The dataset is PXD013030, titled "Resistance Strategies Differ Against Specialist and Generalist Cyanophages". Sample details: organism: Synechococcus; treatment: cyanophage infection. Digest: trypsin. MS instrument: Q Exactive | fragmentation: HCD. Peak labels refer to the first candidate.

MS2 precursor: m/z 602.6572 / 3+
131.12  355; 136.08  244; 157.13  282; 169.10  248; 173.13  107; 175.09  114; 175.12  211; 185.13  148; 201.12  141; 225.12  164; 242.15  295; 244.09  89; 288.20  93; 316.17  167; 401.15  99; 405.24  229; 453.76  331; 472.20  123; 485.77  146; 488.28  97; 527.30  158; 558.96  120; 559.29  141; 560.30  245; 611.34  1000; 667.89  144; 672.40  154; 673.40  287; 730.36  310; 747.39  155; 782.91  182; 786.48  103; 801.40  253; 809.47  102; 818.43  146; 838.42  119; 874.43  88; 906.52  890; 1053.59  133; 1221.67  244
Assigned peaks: 157.13: internal AL-CO | 169.10: internal PA | 175.12: y1 | 185.13: internal AL | 225.12: b2-NH3 | 242.15: b2 | 244.09: internal QD | 316.17: internal PAF | 405.24: y7 2+ | 453.76: y8 2+ | 472.20: b4 | 488.28: y4 | 527.30: y9 2+ | 611.34: y11 2+ | 667.89: y12 2+ | 672.40: y6 | 782.91: y14 2+ | 809.47: y7 | 838.42: y15-NH3 2+ | 906.52: y8 | 1053.59: y9 | 1221.67: y11
Ranked matches:
- LQDDLPAFPHALALER (prob. 99%)
Modifications: none
Backbone bonds with an ion: 9 of 15
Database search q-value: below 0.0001